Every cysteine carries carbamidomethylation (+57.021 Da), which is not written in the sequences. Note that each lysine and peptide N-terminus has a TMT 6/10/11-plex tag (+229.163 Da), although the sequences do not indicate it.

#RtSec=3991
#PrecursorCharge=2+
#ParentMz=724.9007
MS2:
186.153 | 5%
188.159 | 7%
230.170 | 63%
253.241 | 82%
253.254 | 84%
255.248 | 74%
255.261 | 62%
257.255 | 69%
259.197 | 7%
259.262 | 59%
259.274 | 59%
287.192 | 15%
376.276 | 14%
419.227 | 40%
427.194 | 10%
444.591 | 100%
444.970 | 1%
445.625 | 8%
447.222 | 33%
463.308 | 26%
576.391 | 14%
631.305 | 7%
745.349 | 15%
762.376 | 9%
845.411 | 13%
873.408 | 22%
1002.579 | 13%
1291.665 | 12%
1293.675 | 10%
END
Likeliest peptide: GCPSNQISK, near certain, 99%
Calculated monoisotopic mass: 1447.7859 Da | Error: +0.7 ppm | Organism: Mytilus galloprovincialis | Measured neutral mass: 1447.787 Da
Peaks accounted for: cleaved tag (230.170); a1 (259.197); b1 (287.192); y1 (376.276); a2 (419.227); internal PSNQ (427.194); b2 (447.222); y2 (463.308); y3 (576.391); b4 (631.305); b5 (745.349); a6 (845.411); b6 (873.408); y7 (1002.579)

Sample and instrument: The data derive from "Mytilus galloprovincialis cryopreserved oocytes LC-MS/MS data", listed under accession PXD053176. organism=Mytilus galloprovincialis. Sample conditions: material: oocytes; multiplexed conditions: seawater control, DMSO 1.5 M, ethylene glycol 1.5 M, each cryoprotectant with flash freezing or monitored slow freezing; fraction: 5. The protease here was trypsin. Tandem mass spectra were obtained on LTQ Orbitrap Elite.